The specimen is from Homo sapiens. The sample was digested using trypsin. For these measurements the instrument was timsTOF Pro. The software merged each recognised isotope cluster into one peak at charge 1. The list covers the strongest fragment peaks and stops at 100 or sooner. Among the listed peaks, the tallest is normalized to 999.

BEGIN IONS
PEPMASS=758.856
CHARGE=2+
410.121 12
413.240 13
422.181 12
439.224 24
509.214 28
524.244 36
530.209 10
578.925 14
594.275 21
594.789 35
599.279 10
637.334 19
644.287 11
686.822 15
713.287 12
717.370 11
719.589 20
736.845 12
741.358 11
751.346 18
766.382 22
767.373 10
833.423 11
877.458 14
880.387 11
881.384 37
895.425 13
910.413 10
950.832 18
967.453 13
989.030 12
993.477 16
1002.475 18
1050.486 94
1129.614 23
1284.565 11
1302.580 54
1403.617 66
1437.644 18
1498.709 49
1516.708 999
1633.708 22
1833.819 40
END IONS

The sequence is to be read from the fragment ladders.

The precursor at m/z 758.856 with charge 2+ has a neutral mass of 1515.697 Da.

The y ladder begins at 19.018 (water plus a proton) and is read from the C-terminus:
y(n) 422.181: +403.163 = an open gap
y(n) 509.214: +87.033 = S
y(n) 751.346: +242.132 = a gap consistent with E + L/I, or K + N
y(n) 880.387: +129.041 = E
y(n) 993.477: +113.090 = L/I
y(n) 1050.486: +57.009 = G
y(n) 1302.580: +252.094 = a gap consistent with D + H
y(n) 1403.617: +101.037 = T
Interval from the last y ion to the full peptide (MH+): 113.09 = L/I

b series (read from the N-terminus; start 1.007, a proton):
b(n) 524.244: +523.237 = an open gap
b(n) 637.334: +113.090 = L/I
b(n) 766.382: +129.048 = E
b(n) 895.425: +129.043 = E

b 895.425 plus y 509.214 differs from the neutral mass plus two protons by 113.07 = L/I

Result: LT[gap 252.094]GLEELS[gap 403.163], incomplete where a mass is shown. I and L are not distinguished.

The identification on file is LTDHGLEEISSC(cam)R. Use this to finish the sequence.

252.094: DH, 252.086 by calculation
403.163: SC(cam)R, 403.164 by calculation
The whole peptide comes to 1515.699 Da, against 1515.697 measured.

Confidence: secure
Assigned peaks: 422.181 -> y3, 509.214 -> y4, 751.346 -> y6, 880.387 -> y7, 993.477 -> y8, 1050.486 -> y9, 594.275 -> y10^2, 1302.580 -> y11, 1403.617 -> y12, 524.244 -> b5, 637.334 -> b6, 766.382 -> b7, 895.425 -> b8, 1284.565 -> y11-H2O, 1516.708 -> prec